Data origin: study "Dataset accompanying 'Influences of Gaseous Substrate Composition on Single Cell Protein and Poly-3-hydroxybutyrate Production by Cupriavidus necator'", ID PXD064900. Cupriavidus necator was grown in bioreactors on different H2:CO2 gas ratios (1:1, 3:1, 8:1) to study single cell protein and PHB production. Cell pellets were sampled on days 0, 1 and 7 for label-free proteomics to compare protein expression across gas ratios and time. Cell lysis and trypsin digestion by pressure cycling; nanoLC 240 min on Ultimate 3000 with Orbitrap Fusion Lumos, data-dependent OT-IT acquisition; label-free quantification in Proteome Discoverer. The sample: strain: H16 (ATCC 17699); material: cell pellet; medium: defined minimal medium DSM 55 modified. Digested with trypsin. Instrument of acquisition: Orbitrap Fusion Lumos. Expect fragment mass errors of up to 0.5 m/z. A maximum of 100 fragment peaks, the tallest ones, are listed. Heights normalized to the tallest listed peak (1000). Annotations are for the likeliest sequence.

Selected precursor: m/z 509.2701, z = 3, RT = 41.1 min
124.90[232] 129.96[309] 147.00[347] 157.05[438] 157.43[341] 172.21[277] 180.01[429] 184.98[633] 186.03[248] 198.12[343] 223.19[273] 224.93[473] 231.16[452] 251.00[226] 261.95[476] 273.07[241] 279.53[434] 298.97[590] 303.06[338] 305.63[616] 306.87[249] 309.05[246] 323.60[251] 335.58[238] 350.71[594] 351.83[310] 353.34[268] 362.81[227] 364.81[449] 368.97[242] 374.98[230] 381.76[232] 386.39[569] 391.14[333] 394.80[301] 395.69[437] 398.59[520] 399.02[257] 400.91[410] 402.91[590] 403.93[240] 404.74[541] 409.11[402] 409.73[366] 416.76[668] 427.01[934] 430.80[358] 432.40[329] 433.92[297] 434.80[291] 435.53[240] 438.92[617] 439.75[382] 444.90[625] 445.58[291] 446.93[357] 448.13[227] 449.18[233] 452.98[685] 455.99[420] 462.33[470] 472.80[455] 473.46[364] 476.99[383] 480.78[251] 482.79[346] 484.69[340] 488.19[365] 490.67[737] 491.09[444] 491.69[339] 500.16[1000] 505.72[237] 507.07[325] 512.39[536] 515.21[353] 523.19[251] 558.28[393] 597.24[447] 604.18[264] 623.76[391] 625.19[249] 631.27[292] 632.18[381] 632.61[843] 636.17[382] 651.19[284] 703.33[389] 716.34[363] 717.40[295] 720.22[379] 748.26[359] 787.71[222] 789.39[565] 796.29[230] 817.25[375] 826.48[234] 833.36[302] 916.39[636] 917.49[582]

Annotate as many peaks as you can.
y1 = 147.00, y10+++ = 335.58, b11++ = 484.69, b6 = 523.19, y5 = 558.28, b13++ = 597.24, y15++ = 720.22, b9 = 796.29, y9 = 916.39

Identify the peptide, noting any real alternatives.
SHIGAGSVSGDPKVSK
Certainty: 0.99
Competing matches: none

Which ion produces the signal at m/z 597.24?
The peak at m/z 597.24 is assigned to b13++, which represents the first 13 residues (SHIGAGSVSGDPK), charge 2+.

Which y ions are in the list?
y1, y5, y9, y10 and y15.

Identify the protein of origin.
Aspartokinase (lysC, Q0KCA5), residues 337 to 352.